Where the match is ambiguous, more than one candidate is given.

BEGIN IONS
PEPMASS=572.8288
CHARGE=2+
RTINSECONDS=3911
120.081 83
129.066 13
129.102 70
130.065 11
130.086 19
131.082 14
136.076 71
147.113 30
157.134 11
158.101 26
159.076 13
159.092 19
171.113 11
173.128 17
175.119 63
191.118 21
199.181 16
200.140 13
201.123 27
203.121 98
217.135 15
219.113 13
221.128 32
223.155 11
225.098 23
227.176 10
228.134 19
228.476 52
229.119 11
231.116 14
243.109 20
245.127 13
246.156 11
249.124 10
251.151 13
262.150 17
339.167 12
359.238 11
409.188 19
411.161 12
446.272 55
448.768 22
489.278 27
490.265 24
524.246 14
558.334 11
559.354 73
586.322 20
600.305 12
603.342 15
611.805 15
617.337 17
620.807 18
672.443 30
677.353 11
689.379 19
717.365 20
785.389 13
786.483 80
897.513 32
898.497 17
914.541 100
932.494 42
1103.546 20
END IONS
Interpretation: MVQNLLSLAR
Estimated confidence: 99%
Precursor error: -0.3 ppm | Share of listed intensity explained: 35% | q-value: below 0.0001 | Source protein: Zinc finger BED domain-containing protein 4 (ZBED4, O75132) | Position in protein: 845-854 | Precursor neutral mass: 1143.643 Da | Residues whose order the peaks leave open: M1-V2
What each peak is:
914.541,y8
203.121,a2
786.483,y7
559.354,y5
175.119,y1
446.272,y4
897.513,y8-NH3
672.443,y6
448.768,y8-H2O 2+
231.116,b2
246.156,y2
359.238,y3

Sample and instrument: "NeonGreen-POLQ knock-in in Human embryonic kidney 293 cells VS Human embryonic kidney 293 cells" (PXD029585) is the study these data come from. The analysed material came from Homo sapiens. Sample details: strain: HEK-293T; material: nuclear extract; extract: mNeonGreen-Trap immunoprecipitation. Protease for the digest: trypsin. The instrument was Orbitrap Exploris 480, and the fragmentation method was HCD.